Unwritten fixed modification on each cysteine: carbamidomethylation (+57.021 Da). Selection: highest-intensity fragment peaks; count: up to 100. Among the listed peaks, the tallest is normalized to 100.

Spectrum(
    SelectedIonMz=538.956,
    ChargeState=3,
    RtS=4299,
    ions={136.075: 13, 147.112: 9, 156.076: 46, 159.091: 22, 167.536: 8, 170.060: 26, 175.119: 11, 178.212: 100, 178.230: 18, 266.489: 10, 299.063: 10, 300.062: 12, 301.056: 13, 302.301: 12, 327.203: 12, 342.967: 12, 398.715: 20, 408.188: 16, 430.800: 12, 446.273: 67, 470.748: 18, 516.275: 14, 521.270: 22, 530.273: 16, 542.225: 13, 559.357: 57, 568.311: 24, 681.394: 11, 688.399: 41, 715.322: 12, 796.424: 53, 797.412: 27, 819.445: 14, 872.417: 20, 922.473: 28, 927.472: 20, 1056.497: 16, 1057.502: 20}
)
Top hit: PK(+114.04)EVIDMELSALR (confidence 0.99)
Chemical formula: C69H119N19O23S | Monoisotopic mass: 1613.8447 Da | Bonds covered: 7 of 12 | Source protein: E3 ubiquitin-protein ligase RNF213 (RNF213, Q63HN8) | Organism: Homo sapiens
Fragment assignments: 175.119 = y1; 446.273 = y4; 559.357 = y5; 688.399 = y6; 819.445 = y7; 568.311 = b4; 681.394 = b5; 796.424 = b6; 398.715 = b6 2+; 927.472 = b7; 1056.497 = b8; 1057.502 = b8 13C

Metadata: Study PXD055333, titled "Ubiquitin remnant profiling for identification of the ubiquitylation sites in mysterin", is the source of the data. Biological source: Homo sapiens. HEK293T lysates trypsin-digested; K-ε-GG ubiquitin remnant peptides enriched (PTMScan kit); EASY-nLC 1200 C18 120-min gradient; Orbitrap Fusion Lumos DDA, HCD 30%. Sample conditions: strain: HEK293T; material: cells; genotype: mysterin RING finger mutant (H4014N) overexpression; extract: K-ε-GG ubiquitin remnant peptide enrichment. Enzyme used for proteolysis: trypsin. Fragmentation by HCD; spectra measured on Orbitrap Fusion Lumos.